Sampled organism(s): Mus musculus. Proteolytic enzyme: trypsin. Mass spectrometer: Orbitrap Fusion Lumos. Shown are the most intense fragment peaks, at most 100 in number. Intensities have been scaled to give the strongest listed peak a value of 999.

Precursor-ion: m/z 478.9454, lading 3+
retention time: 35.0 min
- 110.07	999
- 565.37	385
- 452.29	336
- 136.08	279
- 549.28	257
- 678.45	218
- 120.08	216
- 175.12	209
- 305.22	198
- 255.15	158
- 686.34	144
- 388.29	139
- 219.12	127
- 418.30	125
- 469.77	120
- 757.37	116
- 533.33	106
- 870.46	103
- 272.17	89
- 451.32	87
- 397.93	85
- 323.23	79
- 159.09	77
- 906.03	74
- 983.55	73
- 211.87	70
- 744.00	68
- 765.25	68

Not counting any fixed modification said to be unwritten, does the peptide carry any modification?
Yes. The peptide carries the following: a TMTpro tag on the N-terminus.

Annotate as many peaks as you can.
110.07 = imm H, 120.08 = imm F, 136.08 = imm Y, 175.12 = y1+, 255.15 = y2-NH3+, 272.17 = y2+, 305.22 = cleaved tag, 452.29 = b1+, 549.28 = y4+, 565.37 = b2+, 678.45 = b3+, 686.34 = y5+, 757.37 = y6+, 870.46 = y7+, 983.55 = y8+

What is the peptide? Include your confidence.
#1 [+304.2071]-FLLAHNYPR | 99%

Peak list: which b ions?
b1, b2 and b3.

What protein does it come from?
Ubiquitin carboxyl-terminal hydrolase 34 (Usp34, Q6ZQ93), residues 2708 to 2716.